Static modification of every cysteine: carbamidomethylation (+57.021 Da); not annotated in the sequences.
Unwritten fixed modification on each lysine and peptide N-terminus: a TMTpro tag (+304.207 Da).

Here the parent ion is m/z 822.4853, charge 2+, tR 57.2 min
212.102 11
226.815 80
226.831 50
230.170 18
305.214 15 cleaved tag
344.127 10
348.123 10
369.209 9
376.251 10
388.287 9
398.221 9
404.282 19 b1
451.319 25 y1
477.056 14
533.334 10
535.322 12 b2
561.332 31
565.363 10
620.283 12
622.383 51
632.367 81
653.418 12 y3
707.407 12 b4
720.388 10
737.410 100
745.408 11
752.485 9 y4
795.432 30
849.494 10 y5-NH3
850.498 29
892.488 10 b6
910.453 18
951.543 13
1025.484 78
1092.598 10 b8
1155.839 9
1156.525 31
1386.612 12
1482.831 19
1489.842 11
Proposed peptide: VMTAANVTTK
Confidence in the match: strong, 90%
Alternative assignments: -
Modifications: only the fixed ones; Molecular formula: C59[13C]14H128N14[15N]4O21S; Precursor mass error: -0.8 ppm; Bonds covered: 7 of 9; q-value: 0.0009; Protein match: Uncharacterized protein (Bd3040, Q6MIV6); Order not fixed by the main ion series: T3-A4, A5-N6

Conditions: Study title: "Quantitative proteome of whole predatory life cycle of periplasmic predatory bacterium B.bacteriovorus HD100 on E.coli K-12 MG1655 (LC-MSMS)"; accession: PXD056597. The sample comes from Bdellovibrio bacteriovorus HD100. Conditions of this sample: strain: HD100 and K-12 MG1655; material: cell pellet; genotype: wild type; medium: Ca/HEPES buffer. Digestion protease: trypsin. Instrument = Orbitrap Fusion Lumos.